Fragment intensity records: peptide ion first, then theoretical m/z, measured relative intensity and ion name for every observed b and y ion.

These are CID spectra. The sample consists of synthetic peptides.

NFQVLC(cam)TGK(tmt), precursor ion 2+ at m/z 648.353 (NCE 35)
262.119	3	b2
347.691	5	y4^2
376.276	90	y1
390.177	38	b3
404.233	5	y5^2
433.297	79	y2
453.768	5	y6^2
489.246	55	b4
517.797	62	y7^2
534.345	72	y3
591.331	26	y8^2
602.330	57	b5
694.376	84	y4
762.360	33	b6
807.460	100	y5
863.408	31	b7
906.528	38	y6
920.429	24	b8
1034.587	9	y7

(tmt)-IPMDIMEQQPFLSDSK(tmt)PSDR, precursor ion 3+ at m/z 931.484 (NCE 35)
343.254	13	b1
377.178	2	y3
416.248	2	y5^2
459.764	25	y6^2
474.231	8	y4
517.277	2	y7^2
560.793	2	y8^2
571.348	3	b3
617.335	3	y9^2
686.374	21	b4
690.870	1	y10^2
739.396	17	y11^2
799.459	17	b5
803.425	3	y12^2
831.489	5	y5
867.455	9	y13^2
918.521	9	y6
997.496	6	y15^2
1033.548	4	y7
1054.038	28	y16^2
1059.542	10	b7
1111.552	3	y17^2
1120.580	6	y8
1160.110	9	b16^2
1187.600	5	b8
1225.598	100	y19^2
1233.664	3	y9
1252.152	1	b18^2
1309.666	20	b19^2
1315.659	6	b9
1380.732	1	y10
1477.785	16	y11
1874.923	6	b14

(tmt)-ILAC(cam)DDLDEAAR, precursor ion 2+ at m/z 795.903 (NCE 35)
246.156	1	y2
317.193	18	y3
343.254	39	b1
446.236	73	y4
452.704	1	y8^2
456.338	33	b2
527.375	26	b3
532.719	2	y9^2
561.263	13	y5
674.347	87	y6
687.406	22	b4
789.374	45	y7
802.433	31	b5
904.401	10	y8
917.460	97	b6
1030.544	19	b7
1064.431	27	y9
1135.468	50	y10
1145.571	100	b8
1248.552	70	y11
1274.614	26	b9
1345.651	9	b10
1416.688	20	b11

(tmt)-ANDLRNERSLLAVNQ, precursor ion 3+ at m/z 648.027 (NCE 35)
521.778	1	b7^2
530.277	49	b3
599.828	2	b8^2
706.902	100	y12^2
791.947	1	b12^2
841.481	2	b13^2
898.502	3	b14^2